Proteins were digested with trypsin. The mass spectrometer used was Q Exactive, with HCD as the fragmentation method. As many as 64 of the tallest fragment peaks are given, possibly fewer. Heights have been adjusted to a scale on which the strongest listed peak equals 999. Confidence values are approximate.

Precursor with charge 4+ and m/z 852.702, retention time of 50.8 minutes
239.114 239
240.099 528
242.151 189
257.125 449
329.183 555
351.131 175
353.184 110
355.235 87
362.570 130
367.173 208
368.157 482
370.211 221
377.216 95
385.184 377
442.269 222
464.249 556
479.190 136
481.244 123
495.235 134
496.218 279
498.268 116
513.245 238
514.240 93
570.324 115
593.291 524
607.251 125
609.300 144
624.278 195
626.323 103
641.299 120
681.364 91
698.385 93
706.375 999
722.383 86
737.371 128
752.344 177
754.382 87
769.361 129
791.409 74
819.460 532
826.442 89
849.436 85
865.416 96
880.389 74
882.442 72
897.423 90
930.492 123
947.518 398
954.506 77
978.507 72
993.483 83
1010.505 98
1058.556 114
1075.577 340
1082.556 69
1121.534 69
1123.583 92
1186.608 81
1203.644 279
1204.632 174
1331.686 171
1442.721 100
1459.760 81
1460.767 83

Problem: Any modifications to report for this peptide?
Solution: No.

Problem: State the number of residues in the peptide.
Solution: Its length is 28 residues.

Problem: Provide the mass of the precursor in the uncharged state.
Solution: Applying (m/z − 1.00728) × 4 yields 3406.779 Da.

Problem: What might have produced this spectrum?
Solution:
1. SLQIQQQQQQQQLLQQQQQQQILESTTR | near certain

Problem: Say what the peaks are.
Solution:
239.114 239 ?
240.099 528 ?
242.151 189 LQ internal
257.125 449 QQ internal
329.183 555 b_3
351.131 175 ?
353.184 110 ?
355.235 87 LQI internal
362.570 130 ?
367.173 208 ?
368.157 482 ?
370.211 221 QIQ internal
377.216 95 y_3
385.184 377 QQQ internal
442.269 222 b_4
464.249 556 y_4
479.190 136 ?
481.244 123 ?
495.235 134 ?
496.218 279 ?
498.268 116 QIQQ internal
513.245 238 QQQQ internal
514.240 93 ?
570.324 115 b_5
593.291 524 y_5
607.251 125 ?
609.300 144 ?
624.278 195 ?
626.323 103 ?
641.299 120 ?
681.364 91 b_6-NH3
698.385 93 b_6
706.375 999 y_6
722.383 86 ?
737.371 128 ?
752.344 177 ?
754.382 87 ?
769.361 129 ?
791.409 74 ?
819.460 532 y_7
826.442 89 b_7
849.436 85 y_14-H2O(2+)
865.416 96 ?
880.389 74 ?
882.442 72 ?
897.423 90 ?
930.492 123 y_8-NH3
947.518 398 y_8
954.506 77 b_8
978.507 72 ?
993.483 83 ?
1010.505 98 ?
1058.556 114 y_9-NH3
1075.577 340 y_9
1082.556 69 b_9
1121.534 69 ?
1123.583 92 ?
1186.608 81 y_10-NH3
1203.644 279 y_10
1204.632 174 ?
1331.686 171 y_11
1442.721 100 y_12-NH3
1459.760 81 y_12
1460.767 83 y_12 iso1

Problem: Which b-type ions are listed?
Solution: b3, b4, b5, b6, b7, b8 and b9.

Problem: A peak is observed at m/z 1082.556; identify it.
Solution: What appears at m/z 1082.556 is b_9, namely the first 9 residues (SLQIQQQQQ), charge 1+.

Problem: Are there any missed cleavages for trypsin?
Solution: Zero missed sites.